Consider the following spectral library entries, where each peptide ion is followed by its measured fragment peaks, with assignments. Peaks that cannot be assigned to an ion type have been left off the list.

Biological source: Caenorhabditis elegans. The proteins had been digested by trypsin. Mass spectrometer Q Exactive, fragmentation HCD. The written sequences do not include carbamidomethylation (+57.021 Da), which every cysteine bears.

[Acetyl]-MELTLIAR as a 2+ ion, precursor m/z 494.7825
74.061 : 47 T immonium, 84.045 : 105 E-H2O immonium, 86.097 : 975 L/I immonium, 102.056 : 600 E immonium, 104.053 : 228 M immonium, 146.064 : 649 a1, 174.059 : 844 b1, 175.120 : 273 y1, 187.145 : 92 internal LT-CO, 197.129 : 71 internal LT-H2O,
215.140 : 235 internal LT, 243.134 : 91 internal EL, 246.157 : 340 y2, 303.101 : 500 b2, 359.241 : 405 y3, 416.186 : 99 b3, 472.327 : 405 y4, 499.225 : 97 b4-H2O, 517.234 : 56 b4, 573.373 : 1000 y5,
686.456 : 485 y6, 797.491 : 92 y7-H2O, 815.498 : 396 y7
Probability: 99%

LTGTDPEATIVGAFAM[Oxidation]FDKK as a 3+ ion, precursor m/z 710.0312
147.113 : 64 y1, 159.077 : 104 internal TG, 187.145 : 735 a2, 197.129 : 87 b2-H2O, 215.140 : 566 b2, 227.103 : 85 internal PE, 254.151 : 138 b3-H2O, 275.208 : 169 y2, 298.140 : 108 internal PEA, 373.210 : 50 b4,
375.152 : 145 internal TGTD, 399.188 : 72 internal PEAT, 470.228 : 69 b5-H2O, 488.237 : 148 b5, 512.273 : 72 internal PEATI, 515.757 : 62 y9²⁺, 537.307 : 46 y4, 565.293 : 87 y10²⁺, 611.346 : 49 internal PEATIV, 666.329 : 72 y5-H2O,
684.343 : 48 y5, 704.361 : 82 prec-NH3³⁺, 707.878 : 71 y13²⁺, 755.382 : 101 y6, 767.361 : 79 b8-H2O, 785.368 : 87 b8, 788.924 : 152 y15-CH4SO²⁺, 811.918 : 59 y15-H2O²⁺, 820.924 : 1000 y15²⁺, 846.440 : 49 y16-CH4SO²⁺,
868.409 : 125 b9-H2O, 878.438 : 179 y16²⁺, 886.420 : 73 b9, 902.447 : 128 y7, 925.474 : 93 y18-CH4SO²⁺, 928.959 : 97 y17²⁺, 948.473 : 64 y18-H2O²⁺, 957.472 : 562 y18²⁺, 966.507 : 132 y9-CH4SO, 973.484 : 91 y8,
981.496 : 64 b10-H2O, 999.500 : 75 b10, 1007.997 : 220 y19²⁺, 1030.506 : 488 y9, 1065.573 : 67 y10-CH4SO, 1129.575 : 368 y10, 1242.653 : 106 y11, 1343.708 : 109 y12, 1414.749 : 45 y13
Probability: 99%

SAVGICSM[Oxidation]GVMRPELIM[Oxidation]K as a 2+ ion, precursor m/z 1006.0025
147.113 : 43 y1, 159.077 : 56 b2, 230.151 : 51 a3, 258.144 : 39 b3, 276.138 : 41 y2-H2O, 294.149 : 161 y2, 315.167 : 129 b4, 400.258 : 72 a5, 407.233 : 38 y3, 428.252 : 62 b5,
746.420 : 41 y6, 760.376 : 44 y13-CH4SO²⁺, 792.378 : 81 y13²⁺, 822.351 : 31 b8, 845.426 : 121 y15-CH4SO²⁺, 848.911 : 85 y14²⁺, 877.429 : 104 y15²⁺, 926.962 : 79 y16²⁺, 973.999 : 1000 prec-CH4SO²⁺, 996.992 : 69 prec-H2O²⁺,
1189.656 : 67 y10, 1265.589 : 62 b12, 1423.718 : 40 y12, 1519.752 : 66 y13-CH4SO, 1717.845 : 67 b16
Probability: 99%

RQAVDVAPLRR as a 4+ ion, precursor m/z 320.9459
112.088 : 91 R-NH3 immonium, 175.119 : 438 y1, 214.143 : 95 y3-NH3²⁺, 262.669 : 98 y4-NH3²⁺, 271.183 : 241 y4²⁺, 285.168 : 305 b2, 306.701 : 333 y5²⁺, 328.210 : 292 a3, 356.204 : 536 b3, 356.237 : 336 y6²⁺,
413.749 : 1000 y7²⁺, 463.284 : 72 y8²⁺, 524.333 : 82 y4-NH3, 541.359 : 110 y4
Probability: 99%